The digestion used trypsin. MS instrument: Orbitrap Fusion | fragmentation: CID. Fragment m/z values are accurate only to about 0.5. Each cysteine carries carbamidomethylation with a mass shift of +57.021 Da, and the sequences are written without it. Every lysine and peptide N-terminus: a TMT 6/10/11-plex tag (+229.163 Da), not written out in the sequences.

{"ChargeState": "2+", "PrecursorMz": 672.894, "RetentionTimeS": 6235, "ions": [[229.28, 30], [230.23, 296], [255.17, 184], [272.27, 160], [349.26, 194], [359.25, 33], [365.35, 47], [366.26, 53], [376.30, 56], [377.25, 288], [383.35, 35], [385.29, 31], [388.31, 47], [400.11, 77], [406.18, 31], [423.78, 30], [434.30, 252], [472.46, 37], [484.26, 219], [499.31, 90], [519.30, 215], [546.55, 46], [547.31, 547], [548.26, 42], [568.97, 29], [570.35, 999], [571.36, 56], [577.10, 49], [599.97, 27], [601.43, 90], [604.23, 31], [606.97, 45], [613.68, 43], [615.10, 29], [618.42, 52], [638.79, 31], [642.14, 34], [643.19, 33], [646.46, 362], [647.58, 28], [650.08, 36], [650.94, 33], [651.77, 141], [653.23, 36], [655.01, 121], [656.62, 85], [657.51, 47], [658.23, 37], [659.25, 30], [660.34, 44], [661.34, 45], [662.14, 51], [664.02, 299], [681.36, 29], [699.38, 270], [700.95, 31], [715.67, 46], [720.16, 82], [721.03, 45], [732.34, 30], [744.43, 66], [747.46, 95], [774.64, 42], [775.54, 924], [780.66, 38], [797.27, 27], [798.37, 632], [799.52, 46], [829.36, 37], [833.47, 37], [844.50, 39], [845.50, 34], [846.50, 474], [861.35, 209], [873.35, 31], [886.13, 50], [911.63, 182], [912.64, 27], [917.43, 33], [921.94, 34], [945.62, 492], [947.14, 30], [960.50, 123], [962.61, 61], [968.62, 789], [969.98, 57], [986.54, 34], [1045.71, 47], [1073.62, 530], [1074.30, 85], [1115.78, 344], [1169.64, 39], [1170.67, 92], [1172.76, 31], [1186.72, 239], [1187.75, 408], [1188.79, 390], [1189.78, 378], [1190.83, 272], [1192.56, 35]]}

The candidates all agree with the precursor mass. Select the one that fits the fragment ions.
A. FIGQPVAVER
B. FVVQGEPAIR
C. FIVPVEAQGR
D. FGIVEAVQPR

FGIVEAVQPR, candidate D. Matched b and y ions per candidate: 6 for A, 7 for B, 4 for C and 17 for D.

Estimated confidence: 99%
Matched peaks:
- y2 +PR, 272.27
- y4 +VQ, 499.31
- y5 +A, 570.35
- y6 +E, 699.38
- y7 +V, 798.37
- y8 +I, 911.63
- y9 +G, 968.62
- b1 +F, 377.25
- b2 +G, 434.30
- b3 +I, 547.31
- b4 +V, 646.46
- b5 +E, 775.54
- b6 +A, 846.50
- b7 +V, 945.62
- b8 +Q, 1073.62
- b9 +P, 1170.67
- y2-NH3, 255.17
- y6-H2O, 681.36
- a1, 349.26
- a3, 519.30
- a4, 618.42
- a5, 747.46
- precursor-H2O^2, 664.02
- b3+i, 548.26
- y5+i, 571.36
- b4+i, 647.58
- y7+i, 799.52
- y8+i, 912.64